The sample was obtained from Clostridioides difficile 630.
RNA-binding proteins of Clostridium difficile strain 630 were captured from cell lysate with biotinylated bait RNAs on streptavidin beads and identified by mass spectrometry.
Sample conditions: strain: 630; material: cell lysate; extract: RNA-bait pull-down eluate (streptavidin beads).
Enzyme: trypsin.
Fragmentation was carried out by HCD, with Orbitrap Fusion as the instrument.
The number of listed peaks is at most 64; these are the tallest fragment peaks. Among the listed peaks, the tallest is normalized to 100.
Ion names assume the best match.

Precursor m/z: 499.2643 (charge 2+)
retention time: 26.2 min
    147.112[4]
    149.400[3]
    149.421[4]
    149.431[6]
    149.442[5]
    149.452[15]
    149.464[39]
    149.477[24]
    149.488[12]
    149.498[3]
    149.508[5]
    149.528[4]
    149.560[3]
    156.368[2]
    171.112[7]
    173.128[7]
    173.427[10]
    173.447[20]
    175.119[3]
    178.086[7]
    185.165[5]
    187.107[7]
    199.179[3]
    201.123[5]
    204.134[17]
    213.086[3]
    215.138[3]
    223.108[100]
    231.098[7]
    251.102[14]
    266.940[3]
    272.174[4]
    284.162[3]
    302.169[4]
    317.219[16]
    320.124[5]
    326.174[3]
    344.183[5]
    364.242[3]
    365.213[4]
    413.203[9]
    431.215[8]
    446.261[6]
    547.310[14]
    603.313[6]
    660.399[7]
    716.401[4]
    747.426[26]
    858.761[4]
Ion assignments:
- 147.112: y1
- 204.134: y2
- 317.219: y3
- 446.261: y4
- 547.310: y5
- 660.399: y6
- 747.426: y7
- 251.102: b2
- 187.107: y2-17
- 365.213: y7-18^2
- 320.124: b3-18
- 223.108: a2
- 171.112: int(LG)
- 173.128: int(SI-28)
- 201.123: int(SI)
- 213.086: int(TE-18)
- 215.138: int(IT)
- 231.098: int(TE)
- 284.162: int(SIT-18)
- 302.169: int(SIT)
- 326.174: int(ITE-18)
- 344.183: int(ITE)
- 431.215: int(SITE)
Top candidate: SYSITELGK (secure)
Mods: none | Chemical formula: C44H72N10O16 | Theoretical neutral mass: 996.5128 Da | Protein: DNA topoisomerase (CD630_24040, Q181Z2) | Position in protein: 527-535 | Order not fixed by the main ion series: S1-Y2